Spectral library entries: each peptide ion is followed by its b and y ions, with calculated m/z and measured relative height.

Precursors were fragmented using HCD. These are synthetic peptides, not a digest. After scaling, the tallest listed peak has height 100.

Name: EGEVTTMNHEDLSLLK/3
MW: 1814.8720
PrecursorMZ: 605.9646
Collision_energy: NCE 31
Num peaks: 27
147.1128 62 y1
187.0713 22 b2
187.1441 5 y3^2
260.1969 36 y2
316.1139 20 b3
373.2809 5 y3
415.1823 4 b4
460.3130 5 y4
477.7664 8 y8^2
500.2137 1 b9^2
534.7878 28 y9^2
573.3970 10 y5
600.3081 39 y10^2
650.8319 88 y11^2
688.4240 8 y6
701.3558 100 y12^2
750.8900 19 y13^2
815.4113 3 y14^2
843.9220 7 y15^2
862.3611 1 b8
954.5255 14 y8
1068.5684 13 y9
1199.6089 6 y10
1300.6566 6 y11
1401.7042 1 y12
1500.7727 1 y13
1556.6897 2 b14

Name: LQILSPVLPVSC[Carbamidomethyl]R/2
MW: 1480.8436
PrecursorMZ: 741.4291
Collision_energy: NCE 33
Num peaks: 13
175.1190 9 y1
242.1499 100 b2
355.2340 34 b3
422.1816 3 y3
464.2577 4 y8^2
555.3501 2 b5
618.3028 30 y5
731.3868 12 y6
830.4553 3 y7
927.5081 100 y8
1014.5401 81 y9
1127.6241 56 y10
1240.7083 39 y11

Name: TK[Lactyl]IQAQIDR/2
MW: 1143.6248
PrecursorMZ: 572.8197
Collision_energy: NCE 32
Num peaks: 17
175.1190 66 y1
272.1605 43 b4^2
290.1459 3 y2
302.1711 80 b2
307.6790 1 b5^2
403.2299 7 y3
422.2378 1 y7^2
522.2958 2 y8^2
531.2885 16 y4
543.3137 2 b4
602.3256 25 y5
614.3508 7 b5
730.3842 67 y6
843.4683 100 y7
855.4935 1 b7
970.5204 1 b8
1043.5844 4 y8

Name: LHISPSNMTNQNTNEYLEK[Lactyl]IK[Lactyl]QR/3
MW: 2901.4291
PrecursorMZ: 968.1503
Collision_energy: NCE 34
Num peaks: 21
175.1190 68 y1
251.1503 84 b2
252.1505 12 y3^2
303.1775 37 y2
364.2343 53 b3
451.2664 28 b4
503.2936 91 y3
616.3777 58 y4
749.3940 16 b7
816.4938 72 y5
880.4346 18 b8
945.5364 100 y6
981.4822 16 b9
1058.6205 78 y7
1095.5251 14 b10
1221.6837 47 y8
1223.5837 8 b11
1337.6267 13 b12
1350.7263 23 y9
1464.7693 28 y10
1565.8170 10 y11

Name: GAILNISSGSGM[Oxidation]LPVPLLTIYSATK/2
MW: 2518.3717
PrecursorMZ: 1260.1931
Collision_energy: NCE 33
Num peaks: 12
242.1499 79 b3
248.1605 27 y2
319.1976 21 y3
355.2340 24 b4
406.2296 33 y4
469.2769 40 b5
569.2930 54 y5
682.3770 39 y6
783.4247 36 y7
896.5088 38 y8
1106.6456 100 y10
1302.7667 62 y12

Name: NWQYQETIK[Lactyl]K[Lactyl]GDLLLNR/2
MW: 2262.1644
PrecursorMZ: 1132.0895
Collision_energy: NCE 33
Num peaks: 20
175.1190 23 y1
289.1619 23 y2
301.1295 44 b2
402.2459 36 y3
429.1881 74 b3
515.3300 25 y4
592.2514 12 b4
628.4141 65 y5
743.4410 12 y6
800.4625 78 y7
849.3526 3 b6
1000.5786 70 y8
1200.6947 100 y9
1263.6005 2 b9
1313.7787 37 y10
1414.8264 58 y11
1543.8690 44 y12
1671.9276 33 y13
1834.9908 31 y14
1963.0494 5 y15

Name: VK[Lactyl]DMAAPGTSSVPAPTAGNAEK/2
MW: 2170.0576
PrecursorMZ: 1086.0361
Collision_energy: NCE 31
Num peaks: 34
147.1128 4 y1
276.1554 1 y2
300.1918 23 b2
347.1925 3 y3
415.2187 38 b3
461.2354 2 y4
518.2569 12 y5
546.2592 10 b4
617.2963 10 b5
665.3359 2 y14^2
688.3334 36 b6
690.3417 2 y7
742.3730 10 y16^2
777.8915 6 y17^2
785.3862 2 b7
787.3945 37 y8
813.4101 1 y18^2
858.4316 3 y9
943.4553 5 b9
948.4620 1 b20^2
955.4843 86 y10
1030.4874 1 b10
1054.5527 5 y11
1117.5194 1 b11
1141.5848 7 y12
1216.5878 2 b12
1228.6168 9 y13
1313.6406 2 b13
1329.6644 5 y14
1386.6859 5 y15
1483.7388 100 y16
1554.7759 19 y17
1625.8130 6 y18
1871.8804 2 y20

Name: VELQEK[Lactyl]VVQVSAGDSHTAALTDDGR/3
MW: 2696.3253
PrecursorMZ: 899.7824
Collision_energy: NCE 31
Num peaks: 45
175.1190 11 y1
229.1183 100 b2
232.1404 62 y2
342.2024 23 b3
347.1674 29 y3
374.1852 1 y7^2
449.7477 1 b7^2
462.1943 13 y4
470.2609 11 b4
528.7571 7 y10^2
563.2420 21 y5
572.2731 18 y11^2
599.3035 10 b5
629.7866 4 y12^2
656.3614 10 b11^2
658.2973 8 y13^2
676.3260 13 y6
693.8159 8 y14^2
720.3907 1 b13^2
737.3318 41 y15^2
747.3632 18 y7
786.8661 39 y16^2
799.4196 9 b6
818.4003 28 y8
821.4202 1 b15^2
850.8953 19 y17^2
898.4880 7 b7
919.4479 22 y9
949.9637 27 y19^2
997.5565 5 b8
1011.5106 6 b19^2
1050.0219 9 y20^2
1056.5068 6 y10
1114.5431 17 y21^2
1125.6150 1 b9
1143.5389 13 y11
1178.5724 3 y22^2
1235.1144 5 y23^2
1258.5658 3 y12
1315.5873 16 y13
1386.6244 7 y14
1473.6565 19 y15
1572.7249 8 y16
1700.7834 1 y17
1799.8518 5 y18

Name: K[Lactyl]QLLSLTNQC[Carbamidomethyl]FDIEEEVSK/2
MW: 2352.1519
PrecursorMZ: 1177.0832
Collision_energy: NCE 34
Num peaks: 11
147.1128 12 y1
234.1448 16 y2
329.1819 100 b2
442.2660 77 b3
462.2558 9 y4
555.3501 7 b4
591.2985 6 y5
642.3821 9 b5
720.3410 18 y6
948.4520 7 y8
1095.5204 8 y9

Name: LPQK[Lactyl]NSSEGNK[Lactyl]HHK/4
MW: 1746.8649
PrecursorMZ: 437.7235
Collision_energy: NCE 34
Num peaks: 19
147.1128 39 y1
211.1441 27 b2
284.1717 91 y2
311.1770 13 y4^2
339.2027 27 b3
370.7005 10 b6^2
396.7092 100 y6^2
421.2306 53 y3
443.2211 31 b11^3
461.2305 41 y7^2
504.7465 54 y8^2
539.3188 26 b4
548.2625 28 y9^2
621.3467 27 y4
653.3617 27 b5
664.3281 15 b11^2
735.3896 17 y5
792.4111 81 y6
921.4537 16 y7